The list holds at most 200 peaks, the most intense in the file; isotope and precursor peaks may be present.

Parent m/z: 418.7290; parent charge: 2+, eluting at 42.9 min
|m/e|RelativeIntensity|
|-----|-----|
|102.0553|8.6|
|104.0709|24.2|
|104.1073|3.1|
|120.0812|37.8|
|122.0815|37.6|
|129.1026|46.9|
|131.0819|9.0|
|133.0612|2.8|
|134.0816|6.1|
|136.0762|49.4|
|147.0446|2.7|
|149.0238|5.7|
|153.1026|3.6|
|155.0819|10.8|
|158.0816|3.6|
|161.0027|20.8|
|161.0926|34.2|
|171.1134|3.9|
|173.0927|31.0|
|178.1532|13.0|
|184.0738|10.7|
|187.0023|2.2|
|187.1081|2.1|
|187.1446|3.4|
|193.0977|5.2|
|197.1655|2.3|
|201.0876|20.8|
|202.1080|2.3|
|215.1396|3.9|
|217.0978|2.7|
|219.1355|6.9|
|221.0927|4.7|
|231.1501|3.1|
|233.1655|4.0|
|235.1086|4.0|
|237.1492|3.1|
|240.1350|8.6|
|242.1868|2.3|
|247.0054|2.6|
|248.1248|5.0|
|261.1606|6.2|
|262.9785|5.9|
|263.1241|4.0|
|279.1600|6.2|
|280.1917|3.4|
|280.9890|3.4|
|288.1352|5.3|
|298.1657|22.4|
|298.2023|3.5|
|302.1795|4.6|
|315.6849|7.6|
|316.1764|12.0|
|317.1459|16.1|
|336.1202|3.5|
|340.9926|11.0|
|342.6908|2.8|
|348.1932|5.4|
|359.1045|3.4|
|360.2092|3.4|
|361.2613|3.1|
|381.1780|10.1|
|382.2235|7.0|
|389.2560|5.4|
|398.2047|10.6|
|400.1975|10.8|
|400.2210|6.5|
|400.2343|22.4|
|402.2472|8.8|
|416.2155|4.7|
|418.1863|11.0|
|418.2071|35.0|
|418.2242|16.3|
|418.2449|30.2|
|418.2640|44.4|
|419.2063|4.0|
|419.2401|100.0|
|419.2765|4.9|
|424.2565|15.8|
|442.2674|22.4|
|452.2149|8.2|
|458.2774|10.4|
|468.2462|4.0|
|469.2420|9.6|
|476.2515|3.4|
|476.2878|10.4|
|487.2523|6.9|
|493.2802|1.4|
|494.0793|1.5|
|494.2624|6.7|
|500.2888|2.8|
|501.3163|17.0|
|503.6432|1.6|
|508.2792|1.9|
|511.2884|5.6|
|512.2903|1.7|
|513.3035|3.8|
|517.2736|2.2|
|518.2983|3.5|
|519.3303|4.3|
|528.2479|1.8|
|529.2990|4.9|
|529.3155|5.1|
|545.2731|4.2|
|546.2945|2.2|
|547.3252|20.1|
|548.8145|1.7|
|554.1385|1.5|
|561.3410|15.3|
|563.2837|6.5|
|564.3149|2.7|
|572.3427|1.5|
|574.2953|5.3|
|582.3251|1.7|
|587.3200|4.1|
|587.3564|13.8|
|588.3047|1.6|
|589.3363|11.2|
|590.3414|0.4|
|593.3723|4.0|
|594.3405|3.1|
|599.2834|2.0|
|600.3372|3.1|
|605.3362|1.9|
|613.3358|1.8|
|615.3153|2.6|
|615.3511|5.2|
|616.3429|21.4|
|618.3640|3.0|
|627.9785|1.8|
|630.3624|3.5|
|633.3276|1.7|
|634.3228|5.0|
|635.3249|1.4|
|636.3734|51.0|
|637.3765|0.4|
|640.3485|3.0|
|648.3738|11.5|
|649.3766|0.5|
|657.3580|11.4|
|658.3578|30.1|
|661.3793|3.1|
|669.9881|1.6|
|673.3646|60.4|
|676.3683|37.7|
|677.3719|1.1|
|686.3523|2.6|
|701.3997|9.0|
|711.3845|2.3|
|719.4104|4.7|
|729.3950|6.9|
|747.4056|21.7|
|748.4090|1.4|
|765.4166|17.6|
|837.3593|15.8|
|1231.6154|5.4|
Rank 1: AEKLFSAA
Reliability: 99%
Mods: none
Theoretical neutral mass: 835.4440 Da
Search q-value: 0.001
Source protein: Leucine-rich repeat-containing protein 42 (LRRC42, Q9Y546)
Measured neutral mass: 835.443 Da
Marked peaks: 161.0926 is y2; 248.1248 is y3; 508.2792 is y5; 636.3734 is y6; 765.4166 is y7; 201.0876 is b2; 442.2674 is b4; 589.3363 is b5; 676.3683 is b6; 747.4056 is b7; 618.3640 is y6-H2O; 424.2565 is b4-H2O; 658.3578 is b6-H2O; 729.3950 is b7-H2O; 173.0927 is a2; 561.3410 is a5; 648.3738 is a6; 719.4104 is a7; 348.1932 is internal LFS; 389.2560 is internal KLF; 476.2878 is internal KLFS; 518.2983 is internal EKLF; 102.0553 is E immonium; 120.0812 is F immonium; 590.3414 is b5 M+1; 637.3765 is y6 M+1; 649.3766 is a6 M+1; 677.3719 is b6 M+1; 748.4090 is b7 M+1

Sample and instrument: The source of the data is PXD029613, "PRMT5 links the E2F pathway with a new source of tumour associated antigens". The material is from Homo sapiens. Conditions of this sample: strain: HCT116; material: colon cancer cells. The experiment did not involve protease digestion of the sample. The peptides were measured on Orbitrap Fusion Lumos.